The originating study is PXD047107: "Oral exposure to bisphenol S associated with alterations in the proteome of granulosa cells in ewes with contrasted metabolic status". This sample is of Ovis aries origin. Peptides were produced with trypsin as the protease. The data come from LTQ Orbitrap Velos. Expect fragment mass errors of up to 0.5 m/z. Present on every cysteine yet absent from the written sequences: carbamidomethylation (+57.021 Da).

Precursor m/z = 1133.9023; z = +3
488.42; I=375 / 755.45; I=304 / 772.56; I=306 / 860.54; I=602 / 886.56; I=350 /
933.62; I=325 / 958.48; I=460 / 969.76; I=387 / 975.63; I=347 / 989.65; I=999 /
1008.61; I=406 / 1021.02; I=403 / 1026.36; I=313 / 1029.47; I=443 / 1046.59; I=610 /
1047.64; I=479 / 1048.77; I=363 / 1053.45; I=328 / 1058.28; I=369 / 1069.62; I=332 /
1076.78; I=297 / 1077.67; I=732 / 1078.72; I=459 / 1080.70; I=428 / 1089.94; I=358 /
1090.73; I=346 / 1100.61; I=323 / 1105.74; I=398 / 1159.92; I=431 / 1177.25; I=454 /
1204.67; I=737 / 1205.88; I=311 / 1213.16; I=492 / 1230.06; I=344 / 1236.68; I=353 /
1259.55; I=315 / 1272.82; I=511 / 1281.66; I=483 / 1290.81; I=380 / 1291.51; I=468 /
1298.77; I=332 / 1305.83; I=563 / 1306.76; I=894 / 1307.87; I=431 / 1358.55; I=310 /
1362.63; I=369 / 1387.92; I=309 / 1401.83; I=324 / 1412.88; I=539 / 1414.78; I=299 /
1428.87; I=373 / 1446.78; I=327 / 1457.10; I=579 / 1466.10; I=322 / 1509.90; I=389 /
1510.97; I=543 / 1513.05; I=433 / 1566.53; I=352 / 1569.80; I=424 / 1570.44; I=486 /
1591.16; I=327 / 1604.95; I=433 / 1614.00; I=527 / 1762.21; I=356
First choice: LFQVSTLDAALSGTLSGVEGFTSQEDQELLSR as its M+1 isotope (prob. 85%)
Molecular formula: C147H236N38O54; Share of listed intensity explained: 27%; Cleavages seen: 12 of 31; Order taken from the database: L1-S5, L7-A9, L11-S12, G13-S16, G17-E19, G20-T22, S23-Q24, D26-E28, L30-R32
Interpreted peaks: y4 = 488.42, y7 = 860.54, b8-H2O = 886.56, b9 = 975.63, y8 = 989.65, b10 = 1046.59, y20²⁺ = 1076.78, y22²⁺ = 1177.25, y10 = 1204.67, y25²⁺ or y11 = 1305.83, y26²⁺ = 1362.63, y27²⁺ = 1412.88, y13 = 1509.90, b29²⁺ = 1513.05, b16 = 1604.95